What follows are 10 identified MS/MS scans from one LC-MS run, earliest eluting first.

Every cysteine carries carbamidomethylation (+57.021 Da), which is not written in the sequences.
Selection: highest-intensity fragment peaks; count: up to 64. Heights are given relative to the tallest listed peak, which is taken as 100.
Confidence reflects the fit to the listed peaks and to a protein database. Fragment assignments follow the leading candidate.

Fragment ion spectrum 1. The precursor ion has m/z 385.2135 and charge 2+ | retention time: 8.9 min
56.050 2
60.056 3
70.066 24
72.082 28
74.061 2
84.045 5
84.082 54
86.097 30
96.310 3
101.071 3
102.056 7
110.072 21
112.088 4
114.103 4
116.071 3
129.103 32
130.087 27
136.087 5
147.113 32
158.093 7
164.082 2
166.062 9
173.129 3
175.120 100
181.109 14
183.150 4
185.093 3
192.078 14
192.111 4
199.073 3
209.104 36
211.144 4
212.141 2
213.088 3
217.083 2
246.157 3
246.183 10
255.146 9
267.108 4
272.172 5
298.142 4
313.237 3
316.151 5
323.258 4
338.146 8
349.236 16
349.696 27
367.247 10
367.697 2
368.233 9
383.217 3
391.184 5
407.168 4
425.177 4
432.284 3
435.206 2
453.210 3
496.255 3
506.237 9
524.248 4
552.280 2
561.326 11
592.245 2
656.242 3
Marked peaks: 147.113 = y1+ +K; 246.183 = y2+ +V; 432.284 = y4+ +SV; 561.326 = y5+ +E; 349.696 = y6++ +H; 209.104 = b2+ +AH; 338.146 = b3+ +E; 425.177 = b4+ +S; 524.248 = b5+ +V; 129.103 = y1-H2O+; 130.087 = y1-NH3+; 407.168 = b4-H2O+; 506.237 = b5-H2O+; 181.109 = a2+; 496.255 = a5+; 298.142 = internal-ESV-H2O; 316.151 = internal-ESV; 453.210 = internal-HESV; 72.082 = V immonium; 84.045 = E-H2O immonium; 84.082 = K-NH3 immonium; 102.056 = E immonium; 110.072 = H immonium
Ranked matches:
1. AHESVVK (very high, 99%)
Theoretical neutral mass: 768.4130 Da; Stretches of unproven order: none

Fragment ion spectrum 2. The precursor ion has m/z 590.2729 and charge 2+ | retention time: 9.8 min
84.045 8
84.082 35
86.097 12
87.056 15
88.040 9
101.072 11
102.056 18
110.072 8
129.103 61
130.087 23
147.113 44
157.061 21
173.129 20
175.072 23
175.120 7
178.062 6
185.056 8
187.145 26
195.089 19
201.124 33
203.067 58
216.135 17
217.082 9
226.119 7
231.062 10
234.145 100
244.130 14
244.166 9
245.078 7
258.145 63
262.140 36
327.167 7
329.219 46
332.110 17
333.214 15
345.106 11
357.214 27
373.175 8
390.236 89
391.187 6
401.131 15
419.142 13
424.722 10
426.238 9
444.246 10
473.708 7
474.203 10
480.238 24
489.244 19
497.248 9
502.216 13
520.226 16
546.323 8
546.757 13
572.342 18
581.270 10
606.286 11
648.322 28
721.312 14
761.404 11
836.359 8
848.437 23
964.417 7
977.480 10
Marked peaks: 147.113 = y1+ +K; 262.140 = y2+ +D; 391.187 = y3+ +E; 520.226 = y4+ +E; 648.322 = y5+ +K; 761.404 = y6+ +I; 848.437 = y7+ +S; 424.722 = y7++; 977.480 = y8+ +E; 489.244 = y8++; 546.757 = y9++ +D; 203.067 = b2+ +SD; 332.110 = b3+ +E; 419.142 = b4+ +S; 129.103 = y1-H2O+; 130.087 = y1-NH3+; 244.130 = y2-H2O+; 373.175 = y3-H2O+; 502.216 = y4-H2O+; 480.238 = y8-H2O++; 185.056 = b2-H2O+; 401.131 = b4-H2O+; 175.072 = a2+; 581.270 = precursor-H2O++; 329.219 = internal-SIK; 84.045 = E-H2O immonium; 84.082 = K-NH3 immonium; 86.097 = L/I immonium; 88.040 = D immonium; 102.056 = E immonium
Ranked matches:
1. SDESIKEEDK (very high, 99%)
Theoretical neutral mass: 1178.5303 Da; Stretches of unproven order: none

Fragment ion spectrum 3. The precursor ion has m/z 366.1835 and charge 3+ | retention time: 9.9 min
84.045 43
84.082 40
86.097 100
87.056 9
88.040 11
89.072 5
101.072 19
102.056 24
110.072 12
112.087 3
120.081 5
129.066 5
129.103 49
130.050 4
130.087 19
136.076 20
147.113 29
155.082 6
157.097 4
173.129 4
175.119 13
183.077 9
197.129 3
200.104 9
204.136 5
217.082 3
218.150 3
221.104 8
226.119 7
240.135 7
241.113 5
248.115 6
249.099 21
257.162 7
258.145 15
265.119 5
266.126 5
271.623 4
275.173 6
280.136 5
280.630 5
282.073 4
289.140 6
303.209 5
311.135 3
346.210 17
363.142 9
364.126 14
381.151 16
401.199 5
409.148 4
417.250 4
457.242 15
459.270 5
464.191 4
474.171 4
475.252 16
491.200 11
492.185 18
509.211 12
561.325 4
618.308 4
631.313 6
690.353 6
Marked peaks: 147.113 = y1+ +K; 275.173 = y2+ +Q; 346.210 = y3+ +A; 475.252 = y4+ +E; 266.126 = b2+ +QH; 381.151 = b3+ +D; 509.211 = b4+ +Q; 129.103 = y1-H2O+; 130.087 = y1-NH3+; 257.162 = y2-H2O+; 258.145 = y2-NH3+; 457.242 = y4-H2O+; 248.115 = b2-H2O+; 249.099 = b2-NH3+; 363.142 = b3-H2O+; 364.126 = b3-NH3+; 491.200 = b4-H2O+; 492.185 = b4-NH3+; 101.072 = a1+; 200.104 = internal-AQ; 84.045 = E-H2O immonium; 84.082 = K-NH3 immonium; 86.097 = L/I immonium; 88.040 = D immonium; 102.056 = E immonium; 110.072 = H immonium
Ranked matches:
1. QHDQLEAQK (very high, 99%)
Theoretical neutral mass: 1095.5309 Da; Stretches of unproven order: Q1-H2

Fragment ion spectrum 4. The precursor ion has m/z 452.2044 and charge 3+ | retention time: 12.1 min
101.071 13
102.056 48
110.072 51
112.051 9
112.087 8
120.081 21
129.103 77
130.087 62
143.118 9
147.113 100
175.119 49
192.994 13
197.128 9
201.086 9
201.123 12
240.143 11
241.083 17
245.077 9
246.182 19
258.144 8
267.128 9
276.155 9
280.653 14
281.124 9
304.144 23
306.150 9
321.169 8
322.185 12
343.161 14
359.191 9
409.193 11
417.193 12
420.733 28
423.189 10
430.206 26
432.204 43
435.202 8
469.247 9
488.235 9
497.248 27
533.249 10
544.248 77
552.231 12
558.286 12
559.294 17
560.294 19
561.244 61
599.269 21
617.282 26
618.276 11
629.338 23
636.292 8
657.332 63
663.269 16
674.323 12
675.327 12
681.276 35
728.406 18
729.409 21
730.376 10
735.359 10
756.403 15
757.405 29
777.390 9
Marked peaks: 147.113 = y1+ +K; 276.155 = y2+ +E; 423.189 = y3+ +M[Oxidation]; 552.231 = y4+ +E; 681.276 = y5+ +E; 304.144 = b2+ +RM[Oxidation]; 432.204 = b3+ +Q; 561.244 = b4+ +E; 281.124 = b4++; 674.323 = b5+ +I; 129.103 = y1-H2O+; 130.087 = y1-NH3+; 258.144 = y2-H2O+; 359.191 = y3-CH4SO+; 488.235 = y4-CH4SO+; 617.282 = y5-CH4SO+; 663.269 = y5-H2O+; 240.143 = b2-CH4SO+; 497.248 = b4-CH4SO+; 533.249 = a4+; 101.071 = Q immonium; 102.056 = E immonium; 112.087 = R-NH3 immonium
Ranked matches:
1. RM[Oxidation]QEIEEM[Oxidation]EK (very high, 99%)
Theoretical neutral mass: 1353.5905 Da; Stretches of unproven order: R1-M2

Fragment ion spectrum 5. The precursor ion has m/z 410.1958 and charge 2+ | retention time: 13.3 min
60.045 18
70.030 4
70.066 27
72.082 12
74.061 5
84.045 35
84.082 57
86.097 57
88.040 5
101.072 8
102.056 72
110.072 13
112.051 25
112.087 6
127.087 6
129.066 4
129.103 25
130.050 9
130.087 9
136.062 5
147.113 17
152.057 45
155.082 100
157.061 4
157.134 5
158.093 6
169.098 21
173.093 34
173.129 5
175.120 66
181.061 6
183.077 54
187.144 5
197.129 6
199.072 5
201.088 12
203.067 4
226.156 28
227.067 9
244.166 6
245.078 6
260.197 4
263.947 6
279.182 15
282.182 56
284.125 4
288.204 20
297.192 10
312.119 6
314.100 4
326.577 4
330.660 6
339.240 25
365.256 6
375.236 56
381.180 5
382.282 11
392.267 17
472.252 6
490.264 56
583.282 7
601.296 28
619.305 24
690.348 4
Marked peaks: 175.120 = y1+ +R; 288.204 = y2+ +L; 375.236 = y3+ +S; 490.264 = y4+ +D; 619.305 = y5+ +E; 690.348 = y6+ +A; 201.088 = b2+ +EA; 158.093 = y1-NH3+; 472.252 = y4-H2O+; 601.296 = y5-H2O+; 183.077 = b2-H2O+; 312.119 = b3-H2O+; 102.056 = a1+; 173.093 = a2+; 203.067 = internal-DS; 227.067 = internal-ED-H2O; 245.078 = internal-ED; 60.045 = S immonium; 84.045 = E-H2O immonium; 86.097 = L/I immonium; 88.040 = D immonium; 112.087 = R-NH3 immonium
Ranked matches:
1. EAEDSLR (very high, 99%)
Theoretical neutral mass: 818.3770 Da; Stretches of unproven order: none

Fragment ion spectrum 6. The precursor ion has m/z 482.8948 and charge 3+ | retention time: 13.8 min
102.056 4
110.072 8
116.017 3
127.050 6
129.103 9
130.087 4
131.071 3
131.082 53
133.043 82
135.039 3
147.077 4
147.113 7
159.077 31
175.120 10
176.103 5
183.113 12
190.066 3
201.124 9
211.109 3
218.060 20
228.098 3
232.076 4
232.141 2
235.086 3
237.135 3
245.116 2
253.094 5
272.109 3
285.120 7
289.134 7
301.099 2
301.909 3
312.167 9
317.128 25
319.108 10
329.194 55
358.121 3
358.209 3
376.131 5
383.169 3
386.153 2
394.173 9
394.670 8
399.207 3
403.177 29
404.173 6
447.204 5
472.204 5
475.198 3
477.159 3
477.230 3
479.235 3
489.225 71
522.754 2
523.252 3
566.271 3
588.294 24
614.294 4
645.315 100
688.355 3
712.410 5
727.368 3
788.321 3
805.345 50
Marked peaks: 147.113 = y1+ +K; 477.230 = y4+ +SNE; 614.294 = y5+ +H; 727.368 = y6+ +L; 479.235 = y8++ +TE; 522.754 = y9++ +S; 566.271 = y10++ +S; 403.177 = b4+; 129.103 = y1-H2O+; 130.087 = y1-NH3+; 211.109 = b2-H2O+; 472.204 = b5-H2O+; 102.056 = a1+; 201.124 = a2+; 110.072 = H immonium
Ranked matches:
1. EVSSSTELHSNEK (high, 90%)
Theoretical neutral mass: 1445.6634 Da; Stretches of unproven order: E1-S3, T6-E7, S10-E12
Probable second peptide in the scan: SACGVCPGR, charge 2, m/z 482.21; its peaks: 159.077 = b2+; 175.120 = y1+; 232.141 = y2+; 319.108 = b3+; 329.194 = y3+; 376.131 = b4+; 475.198 = b5+; 489.225 = y4+; 588.294 = y5+; 645.315 = y6+; 805.345 = y7+

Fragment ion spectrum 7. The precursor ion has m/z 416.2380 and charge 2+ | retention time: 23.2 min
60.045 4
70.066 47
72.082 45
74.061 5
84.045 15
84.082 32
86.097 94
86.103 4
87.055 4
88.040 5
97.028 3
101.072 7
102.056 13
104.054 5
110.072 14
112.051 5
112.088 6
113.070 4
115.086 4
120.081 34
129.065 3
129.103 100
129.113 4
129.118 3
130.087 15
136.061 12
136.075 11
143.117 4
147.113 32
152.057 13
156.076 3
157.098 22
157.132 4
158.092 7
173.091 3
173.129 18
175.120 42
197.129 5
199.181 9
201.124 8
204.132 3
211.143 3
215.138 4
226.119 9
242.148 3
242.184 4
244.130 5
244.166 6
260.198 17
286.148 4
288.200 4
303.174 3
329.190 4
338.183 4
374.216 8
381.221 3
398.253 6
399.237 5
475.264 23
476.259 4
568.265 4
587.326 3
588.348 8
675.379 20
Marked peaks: 175.120 = y1+ +R; 374.216 = y3+ +AQ; 475.264 = y4+ +T; 588.348 = y5+ +L; 675.379 = y6+ +S; 157.098 = b2+ +GV; 244.130 = b3+ +S; 158.092 = y1-NH3+; 286.148 = y2-NH3+; 329.190 = y6-H2O++; 226.119 = b3-H2O+; 129.103 = a2+; 173.091 = internal-TA; 173.129 = internal-SL-CO; 197.129 = internal-LT-H2O; 201.124 = internal-SL; 215.138 = internal-LT; 60.045 = S immonium; 72.082 = V immonium; 74.061 = T immonium; 84.045 = Q-NH3 immonium; 86.097 = L/I immonium; 101.072 = Q immonium; 112.088 = R-NH3 immonium; 129.113 = R immonium
Ranked matches:
1. GVSLTAQR (very high, 99%)
Theoretical neutral mass: 830.4610 Da; Stretches of unproven order: G1-V2, A6-Q7

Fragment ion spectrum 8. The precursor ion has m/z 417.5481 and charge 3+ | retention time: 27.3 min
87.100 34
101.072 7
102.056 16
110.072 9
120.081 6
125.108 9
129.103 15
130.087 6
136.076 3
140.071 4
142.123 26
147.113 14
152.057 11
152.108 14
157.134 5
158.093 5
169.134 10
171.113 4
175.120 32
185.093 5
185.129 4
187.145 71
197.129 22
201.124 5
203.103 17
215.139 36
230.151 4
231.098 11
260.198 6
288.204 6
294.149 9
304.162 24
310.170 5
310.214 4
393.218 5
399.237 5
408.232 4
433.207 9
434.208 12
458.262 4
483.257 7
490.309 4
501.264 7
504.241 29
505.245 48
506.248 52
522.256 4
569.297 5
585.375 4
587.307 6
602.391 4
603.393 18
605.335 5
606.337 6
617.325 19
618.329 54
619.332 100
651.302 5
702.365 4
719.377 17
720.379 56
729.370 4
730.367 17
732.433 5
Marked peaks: 147.113 = y1+ +K; 294.149 = y2+ +M[Oxidation]; 393.218 = y3+ +V; 522.256 = y4+ +E; 651.302 = y5+ +E; 501.264 = b5+; 729.370 = b7+ +VE; 129.103 = y1-H2O+; 130.087 = y1-NH3+; 230.151 = y2-CH4SO+; 458.262 = y4-CH4SO+; 504.241 = y4-H2O+; 587.307 = y5-CH4SO+; 483.257 = b5-H2O+; 102.056 = E immonium
Ranked matches:
1. KGDLSVEEVM[Oxidation]K (high, 90%)
Theoretical neutral mass: 1249.6224 Da; Stretches of unproven order: K1-S5

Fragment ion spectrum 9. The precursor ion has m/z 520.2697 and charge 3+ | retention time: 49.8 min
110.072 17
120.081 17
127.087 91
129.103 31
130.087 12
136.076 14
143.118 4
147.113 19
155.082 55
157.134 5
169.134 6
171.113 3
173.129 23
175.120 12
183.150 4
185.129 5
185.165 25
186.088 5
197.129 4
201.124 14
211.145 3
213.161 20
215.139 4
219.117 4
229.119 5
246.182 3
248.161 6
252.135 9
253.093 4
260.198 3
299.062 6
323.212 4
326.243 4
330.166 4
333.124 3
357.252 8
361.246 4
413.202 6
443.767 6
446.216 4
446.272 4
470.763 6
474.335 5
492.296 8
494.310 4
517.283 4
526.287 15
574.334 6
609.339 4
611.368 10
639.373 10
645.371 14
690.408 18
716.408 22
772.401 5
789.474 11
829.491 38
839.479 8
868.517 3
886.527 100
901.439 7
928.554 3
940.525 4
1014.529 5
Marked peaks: 147.113 = y1+ +K; 260.198 = y2+ +L; 357.252 = y3+ +P; 494.310 = y4+ +H; 609.339 = y5+ +D; 772.401 = y6+ +Y; 901.439 = y7+ +E; 1014.529 = y8+ +L; 171.113 = b2+ +LG; 129.103 = y1-H2O+; 130.087 = y1-NH3+; 143.118 = a2+; 110.072 = H immonium; 136.076 = Y immonium
Ranked matches:
1. LGQM[Oxidation]VLEYDHPLK (high, 90%)
Theoretical neutral mass: 1557.7861 Da; Stretches of unproven order: L1-G2, Q3-V5

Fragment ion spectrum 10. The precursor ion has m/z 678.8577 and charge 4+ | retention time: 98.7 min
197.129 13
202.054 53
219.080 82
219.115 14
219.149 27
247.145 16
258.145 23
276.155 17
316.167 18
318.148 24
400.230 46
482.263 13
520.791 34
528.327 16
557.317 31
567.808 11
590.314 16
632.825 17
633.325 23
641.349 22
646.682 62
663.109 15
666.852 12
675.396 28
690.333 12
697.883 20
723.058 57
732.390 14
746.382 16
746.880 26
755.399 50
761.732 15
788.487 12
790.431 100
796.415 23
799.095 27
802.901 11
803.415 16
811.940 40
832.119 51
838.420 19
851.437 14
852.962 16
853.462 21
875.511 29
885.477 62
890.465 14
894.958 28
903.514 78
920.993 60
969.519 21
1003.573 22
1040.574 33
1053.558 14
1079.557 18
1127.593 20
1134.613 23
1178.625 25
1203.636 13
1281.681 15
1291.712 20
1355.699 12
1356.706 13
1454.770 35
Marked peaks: 276.155 = y2+ +EK; 590.314 = y5+ +SNL; 790.431 = y7+ +IS; 903.514 = y8+ +I; 1040.574 = y9+ +H; 520.791 = y9++; 1203.636 = y10+ +Y; 633.325 = y16+++; 723.058 = y18+++ +LR; 799.095 = y20+++ +LD; 832.119 = y21+++ +V; 219.080 = b2+ +AM[Oxidation]; 318.148 = b3+ +V; 755.399 = b13++; 258.145 = y2-H2O+; 482.263 = b5-CH4SO+; 690.333 = b12-NH3++; 746.382 = b13-H2O++; 746.880 = b13-NH3++; 1356.706 = precursor++; 219.115 = internal-AF
Ranked matches:
1. AM[Oxidation]VLDLRAFYAELYHIISSNLEK (high, 90%)
Theoretical neutral mass: 2711.3993 Da; Stretches of unproven order: A1-M2, L4-D5, L6-R7, A8-L13, I17-S18, S19-L21, E22-K23
Probable second peptide in the scan: VPAFLDLFMQSLFKPGAR, charge 3, m/z 679.71; its peaks: 197.129 = b2+; 400.230 = y4+; 528.327 = y5+; 675.396 = y6+; 875.511 = y8+; 1003.573 = y9+; 1134.613 = y10+; 1281.681 = y11+

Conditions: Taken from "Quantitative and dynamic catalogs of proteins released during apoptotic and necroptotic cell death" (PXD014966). The sample is from Homo sapiens. The study maps proteins released by human myeloid cells undergoing TNF-induced apoptosis or necroptosis using label-free proteomics in time-course experiments. These runs are total proteomes of cells treated with vehicle, a caspase inhibitor, or TNF plus a SMAC mimetic for 1 to 7 hours. Digestion of the proteins employed trypsin. The peptide ions were fragmented by HCD.